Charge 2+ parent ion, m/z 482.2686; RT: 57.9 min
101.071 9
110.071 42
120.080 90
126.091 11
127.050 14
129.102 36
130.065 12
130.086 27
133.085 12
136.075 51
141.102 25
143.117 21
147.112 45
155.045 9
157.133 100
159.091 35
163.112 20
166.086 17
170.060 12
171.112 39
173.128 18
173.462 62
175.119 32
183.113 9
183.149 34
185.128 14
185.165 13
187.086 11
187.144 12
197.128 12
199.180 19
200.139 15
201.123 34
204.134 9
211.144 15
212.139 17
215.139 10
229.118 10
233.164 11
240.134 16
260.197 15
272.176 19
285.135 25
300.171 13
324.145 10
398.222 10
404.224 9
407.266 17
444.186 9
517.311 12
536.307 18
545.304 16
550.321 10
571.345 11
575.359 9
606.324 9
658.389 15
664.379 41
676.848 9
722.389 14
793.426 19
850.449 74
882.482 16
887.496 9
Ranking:
1. LGAWEFLK, 95%
PTMs: none
Formula: C48H70N10O11
Calculated mass: 962.5226 Da
Precursor mass error: +0.1 ppm
Bonds covered: 7 of 7
Order not shown by the fragments: none
Explained peaks:
  120.08 Imm-F
  129.10 y1-18
  130.09 y1-17
  143.12 a2
  147.11 y1
  159.09 Imm-W
  171.11 b2
  260.20 y2
  407.27 y3
  444.19 int GAWE
  536.31 y4
  722.39 y5
  793.43 y6
  850.45 y7

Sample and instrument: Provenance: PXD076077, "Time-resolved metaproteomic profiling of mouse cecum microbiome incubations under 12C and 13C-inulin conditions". The proteins underwent trypsin digestion. Data were collected with HCD fragmentation on Orbitrap Fusion.